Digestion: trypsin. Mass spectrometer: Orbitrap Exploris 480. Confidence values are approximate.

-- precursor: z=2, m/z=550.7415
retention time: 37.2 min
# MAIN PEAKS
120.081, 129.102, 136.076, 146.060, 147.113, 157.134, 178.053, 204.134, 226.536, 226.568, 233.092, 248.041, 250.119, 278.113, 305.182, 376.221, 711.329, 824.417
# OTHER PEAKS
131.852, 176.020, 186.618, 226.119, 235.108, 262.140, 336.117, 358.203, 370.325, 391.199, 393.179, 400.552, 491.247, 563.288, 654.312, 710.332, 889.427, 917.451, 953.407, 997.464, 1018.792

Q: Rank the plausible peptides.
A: {"FDQM[Oxidation]GLMDK": "99%"}

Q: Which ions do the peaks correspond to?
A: 120.081 (imm F) | 129.102 (y1-H2O) | 147.113 (y1) | 235.108 (a2) | 262.140 (y2) | 393.179 (y3) | 563.288 (y5) | 710.332 (y6) | 953.407 (y8)

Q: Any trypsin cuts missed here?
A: The peptide contains none.

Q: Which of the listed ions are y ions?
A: y1, y2, y3, y5, y6 and y8.